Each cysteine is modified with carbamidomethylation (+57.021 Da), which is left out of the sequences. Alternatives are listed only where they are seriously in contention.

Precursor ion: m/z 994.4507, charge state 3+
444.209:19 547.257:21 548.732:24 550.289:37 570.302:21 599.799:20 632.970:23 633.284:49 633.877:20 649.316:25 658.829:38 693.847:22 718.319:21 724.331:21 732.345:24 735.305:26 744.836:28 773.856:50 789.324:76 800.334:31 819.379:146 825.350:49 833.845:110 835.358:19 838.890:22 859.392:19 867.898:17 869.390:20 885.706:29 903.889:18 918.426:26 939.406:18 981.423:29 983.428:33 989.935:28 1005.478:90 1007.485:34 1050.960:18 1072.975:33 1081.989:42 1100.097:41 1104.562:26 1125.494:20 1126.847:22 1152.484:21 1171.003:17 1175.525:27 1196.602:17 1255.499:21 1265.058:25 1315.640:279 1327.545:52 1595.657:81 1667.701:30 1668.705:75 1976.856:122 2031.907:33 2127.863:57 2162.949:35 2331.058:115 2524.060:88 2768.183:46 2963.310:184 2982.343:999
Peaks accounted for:
m/z 633.284: y6
m/z 732.345: y7 +V
m/z 819.379: y8 +S
m/z 1005.478: y10 +SV
m/z 1104.562: y11 +V
m/z 1315.640: y13 +PN
m/z 693.847: y14^2 +A
m/z 773.856: y15^2 +C
m/z 1327.545: y25^2
m/z 859.392: b8
m/z 718.319: b13^2
m/z 1595.657: b14 +C
m/z 833.845: b15^2 +A
m/z 939.406: b17^2 +PN
m/z 1976.856: b18 +V
m/z 2162.949: b20 +SV
m/z 1081.989: b20^2
m/z 1125.494: b21^2 +S
m/z 649.316: y13-H2O^2
m/z 789.324: b14-H2O^2
m/z 825.350: b15-NH3^2
m/z 1072.975: b20-H2O^2
m/z 2331.058: b22-H2O
Suggested sequence: TLLEGEESRM[Oxidation]SGECAPNVSVSVSTSHTT (90%)
Mods: oxidation on M10
Theoretical neutral mass: 2980.3390 Da
Precursor mass error: -2.9 ppm
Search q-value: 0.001
Source protein: Keratin, type II cytoskeletal 1 (KRT1, P04264)
Protein positions: 484-511
Precursor neutral mass: 2980.330 Da

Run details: Enzymatic digestion was performed using trypsin. The data come from timsTOF Pro.